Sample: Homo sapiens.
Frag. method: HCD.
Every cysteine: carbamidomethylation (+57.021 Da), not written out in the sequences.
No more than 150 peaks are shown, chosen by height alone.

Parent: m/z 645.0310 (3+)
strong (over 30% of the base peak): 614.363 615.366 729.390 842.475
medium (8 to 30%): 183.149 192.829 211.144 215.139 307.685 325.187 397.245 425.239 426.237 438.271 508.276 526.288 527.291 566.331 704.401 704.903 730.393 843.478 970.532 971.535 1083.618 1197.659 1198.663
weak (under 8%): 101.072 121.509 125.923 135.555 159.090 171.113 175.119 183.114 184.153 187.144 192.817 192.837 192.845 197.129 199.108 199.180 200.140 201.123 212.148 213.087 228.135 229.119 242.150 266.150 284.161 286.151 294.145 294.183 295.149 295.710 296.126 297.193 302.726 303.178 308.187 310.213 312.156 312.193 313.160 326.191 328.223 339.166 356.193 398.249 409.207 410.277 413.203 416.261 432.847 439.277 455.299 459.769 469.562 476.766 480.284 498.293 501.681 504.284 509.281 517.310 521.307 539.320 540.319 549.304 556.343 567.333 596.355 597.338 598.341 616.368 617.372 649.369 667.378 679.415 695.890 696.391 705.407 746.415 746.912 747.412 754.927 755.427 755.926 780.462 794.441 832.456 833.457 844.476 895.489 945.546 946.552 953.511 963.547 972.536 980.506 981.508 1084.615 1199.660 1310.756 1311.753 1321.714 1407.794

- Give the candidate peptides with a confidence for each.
  (pyro)-QSLLTPLNLQIDPTIQR (confidence 99%)

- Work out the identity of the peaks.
  y(1) = 175.119, y(2) = 303.178, y(3) = 416.261, y(4) = 517.310, y(5) = 614.363, y(5)²⁺ = 307.685, y(6) = 729.390, y(7) = 842.475, y(8) = 970.532, y(9) = 1083.618, y(10) = 1197.659, y(11) = 1310.756, y(12) = 1407.794, y(12)²⁺ = 704.401, y(13)²⁺ = 754.927, b(3) = 312.156, b(4) = 425.239, b(5) = 526.288, b(9) = 963.547, y(2)-NH3 = 286.151, y(3)-H2O = 398.249, y(5)-H2O = 596.355, y(5)-NH3 = 597.338, y(6)-H2O²⁺ = 356.193, y(8)-NH3 = 953.511, y(8)-H2O²⁺ = 476.766, y(12)-NH3²⁺ = 695.890, y(13)-NH3²⁺ = 746.415, b(3)-H2O = 294.145, b(5)-H2O = 508.276, b(8)-H2O = 832.456, b(9)-H2O = 945.546, a(3) = 284.161, a(4) = 397.245, a(5) = 498.293, internal-TP-CO = 171.113, internal-SL-H2O = 183.114, internal-PL-CO = 183.149, internal-LT-CO = 187.144, internal-LT-H2O = 197.129, internal-TP = 199.108, internal-LN-CO = 200.140, internal-SL = 201.123, internal-PL = 211.144, internal-DP = 213.087, internal-LT = 215.139, internal-LN = 228.135, internal-ID = 229.119, internal-LQ = 242.150, internal-LTP-H2O = 294.183, internal-LLT-H2O = 310.213, internal-LTP = 312.193, internal-PLN = 325.187, internal-LLT = 328.223, internal-TPLN = 426.237, internal-PLNL = 438.271, internal-PLNLQ = 566.331, internal-PLNLQI = 679.415, immonium Q = 101.072, internal-PL-CO 13C = 184.153, internal-PL 13C = 212.148, b(3)-H2O 13C = 295.149, y(5)²⁺ 13C = 308.187, b(3) 13C = 313.160, internal-PLN 13C = 326.191, internal-PLNL 13C = 439.277, b(5)-H2O 13C = 509.281, b(5) 13C = 527.291, internal-PLNLQ 13C = 567.333, y(5)-NH3 13C = 598.341, y(5) 13C = 615.366, y(5) 13C2 = 616.368, y(5) 13C3 = 617.372, y(12)-NH3²⁺ 13C = 696.391, y(12)²⁺ 13C = 704.903, y(12)²⁺ 13C2 = 705.407, y(6) 13C = 730.393, y(13)-NH3²⁺ 13C = 746.912, y(13)-NH3²⁺ 13C2 = 747.412, y(13)²⁺ 13C = 755.427, y(13)²⁺ 13C2 = 755.926, b(8)-H2O 13C = 833.457, y(7) 13C = 843.478, y(7) 13C2 = 844.476, b(9)-H2O 13C = 946.552, y(8) 13C = 971.535, y(8) 13C2 = 972.536, y(9) 13C = 1084.615, y(10) 13C = 1198.663, y(10) 13C2 = 1199.660, y(11) 13C = 1311.753

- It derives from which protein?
  Keratin, type II cytoskeletal 6A (KRT6A, P02538), residues 142 to 158.